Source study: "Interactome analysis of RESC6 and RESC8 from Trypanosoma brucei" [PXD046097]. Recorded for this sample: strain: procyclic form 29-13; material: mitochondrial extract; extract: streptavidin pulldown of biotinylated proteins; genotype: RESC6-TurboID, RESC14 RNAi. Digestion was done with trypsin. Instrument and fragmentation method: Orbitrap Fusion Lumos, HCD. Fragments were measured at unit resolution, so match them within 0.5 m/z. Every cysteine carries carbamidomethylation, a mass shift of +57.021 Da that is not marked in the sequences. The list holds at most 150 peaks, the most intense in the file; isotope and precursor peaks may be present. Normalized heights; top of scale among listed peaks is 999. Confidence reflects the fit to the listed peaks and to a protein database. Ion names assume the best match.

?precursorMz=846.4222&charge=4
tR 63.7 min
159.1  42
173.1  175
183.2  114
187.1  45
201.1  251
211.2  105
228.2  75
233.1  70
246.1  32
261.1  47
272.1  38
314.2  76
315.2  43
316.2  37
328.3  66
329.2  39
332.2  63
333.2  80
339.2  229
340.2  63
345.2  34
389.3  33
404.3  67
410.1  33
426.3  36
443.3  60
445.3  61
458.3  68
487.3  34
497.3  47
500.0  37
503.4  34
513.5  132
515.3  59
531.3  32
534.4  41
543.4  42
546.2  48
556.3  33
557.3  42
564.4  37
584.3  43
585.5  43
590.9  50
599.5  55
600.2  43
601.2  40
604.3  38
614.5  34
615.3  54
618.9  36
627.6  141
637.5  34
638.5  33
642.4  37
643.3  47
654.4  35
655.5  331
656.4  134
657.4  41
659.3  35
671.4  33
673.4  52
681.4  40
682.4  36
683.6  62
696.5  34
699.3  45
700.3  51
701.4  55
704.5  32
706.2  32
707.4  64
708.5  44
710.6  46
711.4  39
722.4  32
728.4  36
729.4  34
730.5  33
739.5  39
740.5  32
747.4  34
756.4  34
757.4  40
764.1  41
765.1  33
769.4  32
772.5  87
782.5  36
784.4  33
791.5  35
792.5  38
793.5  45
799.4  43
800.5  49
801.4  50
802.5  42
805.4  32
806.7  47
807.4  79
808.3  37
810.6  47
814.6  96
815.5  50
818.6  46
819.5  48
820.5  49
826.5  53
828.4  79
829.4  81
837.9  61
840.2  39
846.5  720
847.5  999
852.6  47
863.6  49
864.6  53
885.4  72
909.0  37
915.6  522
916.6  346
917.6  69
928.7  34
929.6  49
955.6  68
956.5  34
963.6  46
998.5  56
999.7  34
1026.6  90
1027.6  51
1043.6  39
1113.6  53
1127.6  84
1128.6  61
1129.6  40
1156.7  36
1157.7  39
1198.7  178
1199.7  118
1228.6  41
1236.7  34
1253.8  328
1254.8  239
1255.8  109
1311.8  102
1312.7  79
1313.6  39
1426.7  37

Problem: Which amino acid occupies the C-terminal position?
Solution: The residue is lysine (K).

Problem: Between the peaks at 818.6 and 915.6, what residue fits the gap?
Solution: Gap: 97.0 | Match: proline (P) | Residue mass: 97.1

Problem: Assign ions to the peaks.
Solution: 173.1: a2 | 183.2: b2-18 | 201.1: b2 | 332.2: y3 | 445.3: y4 | 458.3: y8(2+) | 564.4: b11(2+) | 600.2: b12(2+) | 627.6: y11(2+) | 654.4: b6 | 655.5: y6 | 818.6: y7 | 826.5: b8 | 864.6: b17(2+) | 915.6: y8 | 916.6: y8 M+1 | 955.6: b9 | 956.5: b9 M+1 | 1026.6: y9-17 | 1043.6: y9 | 1127.6: b11 | 1156.7: y10 | 1198.7: b12 | 1199.7: b12 M+1 | 1253.8: y11 | 1254.8: y11 M+1 | 1311.8: b13 | 1312.7: b13 M+1 | 1426.7: b14

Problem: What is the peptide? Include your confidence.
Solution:
1) SLLPSRGDEGDAIDDGEECIPLQPYPLLNAK (high)

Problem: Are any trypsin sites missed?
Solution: 1 left uncut: after R6.

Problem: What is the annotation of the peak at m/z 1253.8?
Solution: The peak at m/z 1253.8 belongs to y11, i.e. the last 11 residues (PLQPYPLLNAK), charge 1+.